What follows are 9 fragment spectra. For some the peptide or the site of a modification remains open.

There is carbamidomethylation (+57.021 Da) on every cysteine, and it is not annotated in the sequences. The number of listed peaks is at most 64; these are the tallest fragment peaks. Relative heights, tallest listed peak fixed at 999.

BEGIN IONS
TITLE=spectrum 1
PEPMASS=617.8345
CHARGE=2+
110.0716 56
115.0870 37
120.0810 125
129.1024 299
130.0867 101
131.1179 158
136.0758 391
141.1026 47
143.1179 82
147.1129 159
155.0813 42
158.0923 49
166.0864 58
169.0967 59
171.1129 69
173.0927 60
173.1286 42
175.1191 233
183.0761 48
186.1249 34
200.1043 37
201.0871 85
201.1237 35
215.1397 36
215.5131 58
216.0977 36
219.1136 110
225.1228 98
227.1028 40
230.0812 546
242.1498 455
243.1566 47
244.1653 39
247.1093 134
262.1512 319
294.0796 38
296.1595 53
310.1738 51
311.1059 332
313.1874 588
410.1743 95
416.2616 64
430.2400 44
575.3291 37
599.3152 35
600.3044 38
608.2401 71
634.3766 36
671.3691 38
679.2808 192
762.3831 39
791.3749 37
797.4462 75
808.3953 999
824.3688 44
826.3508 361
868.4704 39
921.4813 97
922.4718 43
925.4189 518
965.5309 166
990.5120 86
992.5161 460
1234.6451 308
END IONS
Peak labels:
175.1191 y1
262.1512 y2
808.3953 y7
921.4813 y8
992.5161 y9
242.1498 b2
313.1874 b3
158.0923 y1-NH3
791.3749 y7-NH3
225.1228 b2-NH3
296.1595 b3-NH3
200.1043 int. QA
136.0758 immonium Y
Best match: LQALPYQTGSR via the M+1 peak, probability 0.99

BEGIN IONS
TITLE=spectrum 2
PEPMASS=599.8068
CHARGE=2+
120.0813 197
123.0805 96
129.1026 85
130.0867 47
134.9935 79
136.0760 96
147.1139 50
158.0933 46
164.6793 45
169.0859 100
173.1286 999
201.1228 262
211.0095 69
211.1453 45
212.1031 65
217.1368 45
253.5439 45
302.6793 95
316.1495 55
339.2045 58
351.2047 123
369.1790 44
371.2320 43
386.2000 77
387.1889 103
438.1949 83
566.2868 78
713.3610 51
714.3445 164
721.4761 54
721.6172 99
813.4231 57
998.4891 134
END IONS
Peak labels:
147.1139 y1
351.2047 y3
566.2868 y5
713.3610 y6
998.4891 y9
201.1228 b2
316.1495 b3
387.1889 b4
129.1026 y1-H2O
130.0867 y1-NH3
369.1790 b4-H2O
173.1286 a2
120.0813 immonium F
Best match: SLN(deam)AVFSQFGK, probability 0.90; SLNAVFSQ(deam)FGK, probability 0.05
The doubt is over which residue is modified.

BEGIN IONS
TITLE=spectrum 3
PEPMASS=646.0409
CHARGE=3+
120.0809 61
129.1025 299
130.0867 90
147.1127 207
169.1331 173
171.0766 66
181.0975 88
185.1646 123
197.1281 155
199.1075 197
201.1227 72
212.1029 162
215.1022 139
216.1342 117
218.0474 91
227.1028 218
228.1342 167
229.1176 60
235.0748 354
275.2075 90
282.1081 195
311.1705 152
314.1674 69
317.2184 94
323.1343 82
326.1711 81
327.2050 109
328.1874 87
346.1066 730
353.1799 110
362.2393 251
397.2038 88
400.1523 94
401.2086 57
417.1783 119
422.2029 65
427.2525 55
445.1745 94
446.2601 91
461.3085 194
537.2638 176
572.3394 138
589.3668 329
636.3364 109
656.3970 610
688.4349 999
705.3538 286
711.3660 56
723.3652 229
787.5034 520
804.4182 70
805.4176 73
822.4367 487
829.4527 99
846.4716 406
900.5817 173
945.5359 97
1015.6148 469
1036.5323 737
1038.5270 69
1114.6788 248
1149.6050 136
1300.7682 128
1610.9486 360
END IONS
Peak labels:
147.1127 y1
275.2075 y2
362.2393 y3
461.3085 y4
589.3668 y5
688.4349 y6
787.5034 y7
900.5817 y8
1015.6148 y9
1114.6788 y10
1610.9486 y15
197.1281 b2
326.1711 b3
537.2638 b5
636.3364 b6
723.3652 b7
822.4367 b8
1036.5323 b10
1149.6050 b11
129.1025 y1-H2O
130.0867 y1-NH3
572.3394 y5-NH3
705.3538 b7-H2O
804.4182 b8-H2O
169.1331 a2
199.1075 int. PT(fo)-CO
201.1227 int. DL-CO
212.1029 int. PN
215.1022 int. VD
216.1342 int. SK
227.1028 int. PT(fo)
228.1342 int. VQ
229.1176 int. DL
311.1705 int. PNV
327.2050 int. VVQ
328.1874 int. VDL
427.2525 int. VVDL
805.4176 b8-H2O+i
Best match: VPT(fo)PNVSVVDLVVQVSKK, probability 0.75; (fo)-VPTPNVSVVDLVVQVSKK, probability 0.10
The doubt is over which residue is modified.

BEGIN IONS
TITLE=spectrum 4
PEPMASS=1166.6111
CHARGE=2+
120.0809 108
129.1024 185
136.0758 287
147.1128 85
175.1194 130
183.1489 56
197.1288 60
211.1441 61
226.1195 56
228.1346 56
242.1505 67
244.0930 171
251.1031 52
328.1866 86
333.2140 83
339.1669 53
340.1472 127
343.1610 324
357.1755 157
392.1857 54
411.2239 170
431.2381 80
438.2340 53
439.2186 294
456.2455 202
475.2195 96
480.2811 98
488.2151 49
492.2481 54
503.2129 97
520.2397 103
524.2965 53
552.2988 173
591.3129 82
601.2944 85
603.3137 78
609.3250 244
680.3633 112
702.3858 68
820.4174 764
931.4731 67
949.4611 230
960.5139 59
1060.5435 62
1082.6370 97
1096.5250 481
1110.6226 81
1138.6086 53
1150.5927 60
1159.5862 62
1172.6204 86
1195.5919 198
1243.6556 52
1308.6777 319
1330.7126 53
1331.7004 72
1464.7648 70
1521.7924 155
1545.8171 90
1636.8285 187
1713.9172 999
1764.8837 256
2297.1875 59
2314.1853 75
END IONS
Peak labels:
175.1194 y1
431.2381 y4
603.3137 y6
702.3858 y7
1172.6204 y11
1243.6556 y12
1330.7126 y13
242.1505 b2
357.1755 b3
520.2397 b4
1159.5862 b11
339.1669 b3-H2O
340.1472 b3-NH3
503.2129 b4-NH3
601.2944 b5-H2O
136.0758 immonium Y
Best match: QLDYVPATISALEEVVTAAQGR via the M+1 peak, probability 0.90

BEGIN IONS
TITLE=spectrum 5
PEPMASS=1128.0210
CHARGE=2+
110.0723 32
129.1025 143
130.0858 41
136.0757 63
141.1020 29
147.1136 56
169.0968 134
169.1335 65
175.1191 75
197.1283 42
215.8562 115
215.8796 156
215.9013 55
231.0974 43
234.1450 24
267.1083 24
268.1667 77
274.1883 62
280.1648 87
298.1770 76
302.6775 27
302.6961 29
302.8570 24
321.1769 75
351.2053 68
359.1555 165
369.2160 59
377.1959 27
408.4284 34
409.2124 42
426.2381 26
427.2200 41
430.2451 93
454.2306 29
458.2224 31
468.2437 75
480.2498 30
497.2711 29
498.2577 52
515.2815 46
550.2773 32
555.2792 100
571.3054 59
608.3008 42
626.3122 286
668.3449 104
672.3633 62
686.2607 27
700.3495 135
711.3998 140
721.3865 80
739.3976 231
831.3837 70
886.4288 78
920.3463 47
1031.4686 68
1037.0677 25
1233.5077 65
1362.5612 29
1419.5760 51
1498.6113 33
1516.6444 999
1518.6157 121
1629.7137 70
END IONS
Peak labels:
147.1136 y1
234.1450 y2
321.1769 y3
468.2437 y4
831.3837 y7
1031.4686 y9
1233.5077 y11
1362.5612 y12
1419.5760 y13
1516.6444 y14
1629.7137 y15
169.0968 b2
268.1667 b3
369.2160 b4
498.2577 b5
626.3122 b6
739.3976 b7
129.1025 y1-H2O
130.0858 y1-NH3
1498.6113 y14-H2O
351.2053 b4-H2O
480.2498 b5-H2O
608.3008 b6-H2O
721.3865 b7-H2O
141.1020 a2
711.3998 a7
169.1335 int. PV-CO
197.1283 int. PV
231.0974 int. TQ(deam)
280.1648 int. PVT-H2O
298.1770 int. PVT
359.1555 int. TQ(deam)Q
427.2200 int. PVTQ(deam)
458.2224 int. VTQ(deam)Q
555.2792 int. PVTQ(deam)Q
136.0757 immonium Y
Best match: APVTQ(deam)QLPGESDAEYAEFSSK, probability 0.75; APVTQQ(deam)LPGESDAEYAEFSSK, probability 0.25
The doubt is over which residue is modified.

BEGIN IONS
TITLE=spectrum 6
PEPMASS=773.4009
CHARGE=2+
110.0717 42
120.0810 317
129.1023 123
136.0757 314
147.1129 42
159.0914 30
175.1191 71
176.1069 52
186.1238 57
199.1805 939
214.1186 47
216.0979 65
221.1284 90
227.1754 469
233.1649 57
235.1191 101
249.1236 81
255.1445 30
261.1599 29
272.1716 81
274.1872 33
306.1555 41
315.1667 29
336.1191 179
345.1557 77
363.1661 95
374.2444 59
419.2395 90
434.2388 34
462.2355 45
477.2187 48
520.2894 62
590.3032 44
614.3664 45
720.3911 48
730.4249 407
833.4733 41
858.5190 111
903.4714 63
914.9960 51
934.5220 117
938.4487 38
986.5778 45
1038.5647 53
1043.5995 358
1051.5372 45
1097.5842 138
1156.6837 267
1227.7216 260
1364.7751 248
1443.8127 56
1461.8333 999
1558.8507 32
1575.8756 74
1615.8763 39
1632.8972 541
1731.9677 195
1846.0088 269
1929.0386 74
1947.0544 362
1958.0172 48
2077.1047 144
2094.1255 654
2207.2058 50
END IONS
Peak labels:
147.1129 y1
720.3911 y7
833.4733 y8
934.5220 y9
1097.5842 y10
336.1191 b3
129.1023 y1-H2O
136.0757 immonium Y
Best match: DGYLYTLNASTLSK, probability 0.70

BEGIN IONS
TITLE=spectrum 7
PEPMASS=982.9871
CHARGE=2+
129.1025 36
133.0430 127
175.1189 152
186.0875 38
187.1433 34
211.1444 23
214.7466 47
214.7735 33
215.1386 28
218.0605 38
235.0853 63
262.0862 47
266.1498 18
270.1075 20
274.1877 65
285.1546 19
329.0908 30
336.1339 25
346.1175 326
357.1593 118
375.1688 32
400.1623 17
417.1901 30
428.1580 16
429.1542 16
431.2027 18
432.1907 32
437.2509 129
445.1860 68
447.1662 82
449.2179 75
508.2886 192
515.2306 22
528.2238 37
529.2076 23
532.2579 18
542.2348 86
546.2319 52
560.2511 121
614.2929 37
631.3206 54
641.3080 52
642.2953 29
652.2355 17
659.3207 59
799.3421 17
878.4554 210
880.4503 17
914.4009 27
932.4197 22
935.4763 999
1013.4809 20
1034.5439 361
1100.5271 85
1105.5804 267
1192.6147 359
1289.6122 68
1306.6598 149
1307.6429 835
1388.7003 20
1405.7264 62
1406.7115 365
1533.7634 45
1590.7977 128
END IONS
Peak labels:
175.1189 y1
274.1877 y2
437.2509 y3
508.2886 y4
878.4554 y7
935.4763 y8
1034.5439 y9
1105.5804 y10
1192.6147 y11
1306.6598 y12
1405.7264 y13
1590.7977 y15
215.1386 b2
375.1688 b3
432.1907 b4
560.2511 b5
659.3207 b6
1388.7003 y13-NH3
357.1593 b3-H2O
542.2348 b5-H2O
641.3080 b6-H2O
642.2953 b6-NH3
914.4009 b9-NH3
1013.4809 b10-NH3
187.1433 a2
532.2579 a5
631.3206 a6
186.0875 int. GQ
218.0605 int. CG
262.0862 int. TC
285.1546 int. GQV
346.1175 int. CGQ
445.1860 int. CGQV
447.1662 int. TCGQ
133.0430 immonium C(cam)
Best match: LTCGQVNSAVGPCIAYVR, probability 0.99

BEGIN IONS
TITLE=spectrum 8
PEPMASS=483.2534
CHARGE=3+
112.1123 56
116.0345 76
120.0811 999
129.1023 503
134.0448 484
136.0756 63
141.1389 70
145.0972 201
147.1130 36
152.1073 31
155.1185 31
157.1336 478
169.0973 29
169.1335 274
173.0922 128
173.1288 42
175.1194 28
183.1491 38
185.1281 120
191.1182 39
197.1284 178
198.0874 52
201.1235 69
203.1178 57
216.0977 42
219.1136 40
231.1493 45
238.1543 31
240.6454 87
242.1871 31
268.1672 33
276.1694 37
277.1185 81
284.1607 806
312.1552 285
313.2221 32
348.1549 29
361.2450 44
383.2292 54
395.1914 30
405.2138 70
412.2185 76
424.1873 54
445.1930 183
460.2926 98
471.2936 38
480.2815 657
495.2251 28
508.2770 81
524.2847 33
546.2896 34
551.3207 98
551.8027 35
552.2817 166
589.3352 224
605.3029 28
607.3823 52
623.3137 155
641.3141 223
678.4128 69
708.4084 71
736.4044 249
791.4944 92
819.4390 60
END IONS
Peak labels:
134.0448 y1
445.1930 y4
641.3141 y6
185.1281 b2
313.2221 b3
460.2926 b4
589.3352 b5
736.4044 b6
116.0345 y1-H2O
312.1552 y3-H2O
157.1336 a2
708.4084 a6
169.0973 int. AP
169.1335 int. PV-CO
191.1182 int. FA-CO
197.1284 int. PV
219.1136 int. FA
242.1871 int. IK
268.1672 int. APV
276.1694 int. KF
277.1185 int. FE
348.1549 int. EFA
395.1914 int. PVDT(-h2o)
405.2138 int. KFE
424.1873 int. FEF
495.2251 int. FEFA
508.2770 int. PVDT(-h2o)I
552.2817 int. KFEF
120.0811 immonium F
Best match: AIKFEFAPVDT(-h2o)ID, probability 0.45; AIKFEFAPVD(-h2o)TID, probability 0.25; AIKFEFAPVDTID(-h2o), probability 0.15
The doubt is over which residue is modified.

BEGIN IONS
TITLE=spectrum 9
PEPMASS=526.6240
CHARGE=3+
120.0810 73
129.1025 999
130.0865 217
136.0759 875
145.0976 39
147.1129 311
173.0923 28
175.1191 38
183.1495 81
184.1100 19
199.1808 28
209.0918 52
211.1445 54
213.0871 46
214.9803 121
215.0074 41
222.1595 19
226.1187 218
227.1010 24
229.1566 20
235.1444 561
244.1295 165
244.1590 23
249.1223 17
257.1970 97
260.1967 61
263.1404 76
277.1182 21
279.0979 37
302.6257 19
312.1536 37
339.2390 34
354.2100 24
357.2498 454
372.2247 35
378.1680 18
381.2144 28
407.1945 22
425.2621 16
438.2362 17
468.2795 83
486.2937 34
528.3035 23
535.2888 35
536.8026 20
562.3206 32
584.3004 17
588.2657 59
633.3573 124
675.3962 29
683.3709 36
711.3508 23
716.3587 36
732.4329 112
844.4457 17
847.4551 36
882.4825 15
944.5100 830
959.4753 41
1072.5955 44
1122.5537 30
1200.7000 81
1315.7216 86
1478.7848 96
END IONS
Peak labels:
147.1129 y1
260.1967 y2
357.2498 y3
486.2937 y4
633.3573 y5
732.4329 y6
847.4551 y7
944.5100 y8
1072.5955 y9
536.8026 y9²⁺
1200.7000 y10
1315.7216 y11
1478.7848 y12
263.1404 b2
378.1680 b3
129.1025 y1-H2O
130.0865 y1-NH3
339.2390 y3-H2O
468.2795 y4-H2O
235.1444 a2
183.1495 int. PL-CO
209.0918 int. EP-H2O
211.1445 int. PL
213.0871 int. PD
227.1010 int. EP
244.1295 int. DK
249.1223 int. FE-CO
257.1970 int. KK
277.1182 int. FE
279.0979 int. YD
312.1536 int. PDV
372.2247 int. DKK
407.1945 int. YDK
535.2888 int. YDKK
588.2657 int. PDVFE
120.0810 immonium F
136.0759 immonium Y
Best match: VYDKKPDVFEPLK, probability 0.99

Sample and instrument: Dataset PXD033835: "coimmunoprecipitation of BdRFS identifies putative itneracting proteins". The sample analysed here came from Brachypodium distachyon. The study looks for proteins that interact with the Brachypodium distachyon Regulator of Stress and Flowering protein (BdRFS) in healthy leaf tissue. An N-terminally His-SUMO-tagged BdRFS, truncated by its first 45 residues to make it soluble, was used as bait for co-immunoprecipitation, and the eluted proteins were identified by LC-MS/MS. The proteins underwent trypsin digestion. Acquisition instrument: Q Exactive HF. Fragment peaks have been charge-reduced to 1+ wherever their charge could be determined.